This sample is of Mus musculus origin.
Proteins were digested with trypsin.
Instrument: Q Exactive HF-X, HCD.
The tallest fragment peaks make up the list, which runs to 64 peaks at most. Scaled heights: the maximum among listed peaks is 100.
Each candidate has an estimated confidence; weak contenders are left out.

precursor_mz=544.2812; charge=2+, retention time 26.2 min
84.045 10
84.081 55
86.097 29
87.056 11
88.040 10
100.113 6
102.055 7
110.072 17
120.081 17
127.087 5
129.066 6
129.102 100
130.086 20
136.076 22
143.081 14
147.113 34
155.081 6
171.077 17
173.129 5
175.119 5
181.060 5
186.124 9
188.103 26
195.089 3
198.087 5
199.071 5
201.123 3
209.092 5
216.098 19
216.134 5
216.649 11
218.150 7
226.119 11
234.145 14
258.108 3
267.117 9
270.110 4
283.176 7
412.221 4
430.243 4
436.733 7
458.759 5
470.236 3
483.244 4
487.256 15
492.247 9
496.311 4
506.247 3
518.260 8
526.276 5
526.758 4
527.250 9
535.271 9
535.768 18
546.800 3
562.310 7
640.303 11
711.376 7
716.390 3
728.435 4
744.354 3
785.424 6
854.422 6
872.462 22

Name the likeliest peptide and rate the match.
  NTSFRTFSK | 99%

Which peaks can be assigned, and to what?
y1 147.113; y2 234.145; y6 785.424; y7 872.462; y7^2 436.733; y8^2 487.256; b2 216.098; b7 854.422; y1-18 129.102; y1-17 130.086; y2-18 216.134; b2-18 198.087; b2-17 199.071; a1 87.056; a2 188.103; precursor-18^2 535.271; precursor-17^2 535.768; immonium K-17 84.081; immonium F 120.081

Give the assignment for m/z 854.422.
m/z 854.422: b7, the first 7 residues (NTSFRTF), charge 1+.